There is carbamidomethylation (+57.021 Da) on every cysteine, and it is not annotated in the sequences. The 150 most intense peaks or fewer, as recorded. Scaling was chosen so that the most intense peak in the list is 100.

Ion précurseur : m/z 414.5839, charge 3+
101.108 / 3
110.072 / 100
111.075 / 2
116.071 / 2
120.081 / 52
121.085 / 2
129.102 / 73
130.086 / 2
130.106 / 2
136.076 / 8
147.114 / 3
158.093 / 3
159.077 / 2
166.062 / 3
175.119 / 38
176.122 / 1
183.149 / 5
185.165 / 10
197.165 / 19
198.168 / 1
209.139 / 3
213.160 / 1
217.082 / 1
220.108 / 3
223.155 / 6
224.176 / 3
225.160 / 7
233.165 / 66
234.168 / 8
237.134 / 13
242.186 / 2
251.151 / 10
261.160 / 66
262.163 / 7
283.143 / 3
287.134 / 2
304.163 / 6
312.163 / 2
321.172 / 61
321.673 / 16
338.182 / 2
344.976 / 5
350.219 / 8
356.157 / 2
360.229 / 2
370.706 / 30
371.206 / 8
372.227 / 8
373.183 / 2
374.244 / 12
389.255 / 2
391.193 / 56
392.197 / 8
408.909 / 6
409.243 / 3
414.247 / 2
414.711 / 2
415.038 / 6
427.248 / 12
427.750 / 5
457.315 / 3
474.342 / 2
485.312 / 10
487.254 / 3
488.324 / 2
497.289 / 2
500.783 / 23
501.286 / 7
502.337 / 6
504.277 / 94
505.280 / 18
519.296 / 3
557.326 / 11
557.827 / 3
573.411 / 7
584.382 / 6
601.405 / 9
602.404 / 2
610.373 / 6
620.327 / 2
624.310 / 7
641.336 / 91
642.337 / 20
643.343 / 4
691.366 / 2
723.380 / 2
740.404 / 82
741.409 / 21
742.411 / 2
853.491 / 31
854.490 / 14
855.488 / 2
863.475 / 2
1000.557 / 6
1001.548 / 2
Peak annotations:
175.119,y1 +R
304.163,y2 +E
391.193,y3 +S
504.277,y4 +L
641.336,y5 +H
321.172,y5++
740.404,y6 +V
370.706,y6++
853.491,y7 +I
427.248,y7++
1000.557,y8 +F
500.783,y8++
557.326,y9++ +L
242.186,b2 +KL
389.255,b3 +F
502.337,b4 +I
601.405,b5 +V
158.093,y1-NH3
287.134,y2-NH3
373.183,y3-H2O
487.254,y4-NH3
624.310,y5-NH3
312.163,y5-H2O++
723.380,y6-NH3
224.176,b2-H2O
225.160,b2-NH3
372.227,b3-NH3
485.312,b4-NH3
584.382,b5-NH3
101.108,a1
474.342,a4
573.411,a5
408.909,p-NH3+++
185.165,internal IV-CO
209.139,internal VH-CO
213.160,internal IV
217.082,internal SE
223.155,internal HL-CO
233.165,internal LF-CO
237.134,internal VH
251.151,internal HL
261.160,internal LF
338.182,internal HLS
350.219,internal IVH
360.229,internal FIV
374.244,internal LFI
497.289,internal FIVH
110.072,imm. H
120.081,imm. F
111.075,imm. H iso1
121.085,imm. F iso1
176.122,y1 iso1
234.168,internal LF-CO iso1
262.163,internal LF iso1
321.673,y5++ iso1
371.206,y6++ iso1
392.197,y3 iso1
409.243,p-NH3+++ iso1
427.750,y7++ iso1
501.286,y8++ iso1
505.280,y4 iso1
557.827,y9++ iso1
602.404,b5 iso1
642.337,y5 iso1
643.343,y5 iso2
741.409,y6 iso1
742.411,y6 iso2
854.490,y7 iso1
855.488,y7 iso2
Top hit: KLFIVHLSER
Probability: 99%
Mods: none
Mass error: +0.5 ppm
Cleavages seen: 9 of 9
Precursor neutral mass: 1240.730 Da

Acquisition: The peptides come from proteins digested with trypsin. MS instrument: Q Exactive.